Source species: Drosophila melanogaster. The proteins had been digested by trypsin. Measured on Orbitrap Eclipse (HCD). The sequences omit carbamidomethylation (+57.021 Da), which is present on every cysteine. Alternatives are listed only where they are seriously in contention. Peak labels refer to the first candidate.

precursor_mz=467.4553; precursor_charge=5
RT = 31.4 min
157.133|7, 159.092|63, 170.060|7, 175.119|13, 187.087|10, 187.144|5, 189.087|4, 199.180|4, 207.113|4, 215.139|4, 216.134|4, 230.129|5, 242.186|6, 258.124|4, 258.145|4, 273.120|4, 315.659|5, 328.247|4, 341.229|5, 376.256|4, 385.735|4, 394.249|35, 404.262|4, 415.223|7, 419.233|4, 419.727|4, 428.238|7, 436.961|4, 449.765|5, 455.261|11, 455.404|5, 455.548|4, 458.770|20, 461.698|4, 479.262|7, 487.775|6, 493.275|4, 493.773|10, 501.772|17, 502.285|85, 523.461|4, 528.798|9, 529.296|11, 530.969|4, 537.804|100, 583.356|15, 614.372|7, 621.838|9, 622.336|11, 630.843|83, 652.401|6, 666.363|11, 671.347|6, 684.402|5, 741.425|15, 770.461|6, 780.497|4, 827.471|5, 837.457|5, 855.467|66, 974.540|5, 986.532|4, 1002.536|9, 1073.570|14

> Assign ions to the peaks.
| m/z | ion |
|---|---|
| 175.12 | y1 +R |
| 404.26 | y3 +KT |
| 394.25 | y7++ |
| 458.77 | y8++ +E |
| 502.29 | y9++ +S |
| 537.80 | y10++ +A |
| 630.84 | y11++ +W |
| 666.36 | y12++ +A |
| 341.23 | b3 +ALR |
| 583.36 | b5 +LE |
| 684.40 | b6 +T |
| 741.43 | b7 +G |
| 855.47 | b8 +N |
| 428.24 | b8++ |
| 1002.54 | b9 +F |
| 501.77 | b9++ |
| 1073.57 | b10 +A |
| 614.37 | y5-NH3 |
| 770.46 | y7-NH3 |
| 385.74 | y7-NH3++ |
| 449.77 | y8-H2O++ |
| 986.53 | y9-NH3 |
| 493.77 | y9-NH3++ |
| 528.80 | y10-H2O++ |
| 529.30 | y10-NH3++ |
| 621.84 | y11-H2O++ |
| 622.34 | y11-NH3++ |
| 837.46 | b8-H2O |
| 419.23 | b8-H2O++ |
| 419.73 | b8-NH3++ |
| 157.13 | a2 |
| 827.47 | a8 |
| 974.54 | a9 |
| 230.13 | int. AW-CO |
| 258.12 | int. AW |
| 273.12 | int. TGN |
| 159.09 | immonium W |

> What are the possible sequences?
ALRLETGNFAWASEGVARKTR
Probability correct: 0.99
Other contenders: n/a

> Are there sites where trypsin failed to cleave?
3: after R3, R18 and K19.

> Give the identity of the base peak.
At m/z 537.804: y10++, corresponding to the last 10 residues (ASEGVARKTR), charge 2+.

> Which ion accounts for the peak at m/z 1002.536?
The ion at m/z 1002.536 is b9, corresponding to the first 9 residues (ALRLETGNF), charge 1+.

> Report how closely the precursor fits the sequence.
The theoretical m/z is 467.4553, which gives an error of 0.0 ppm.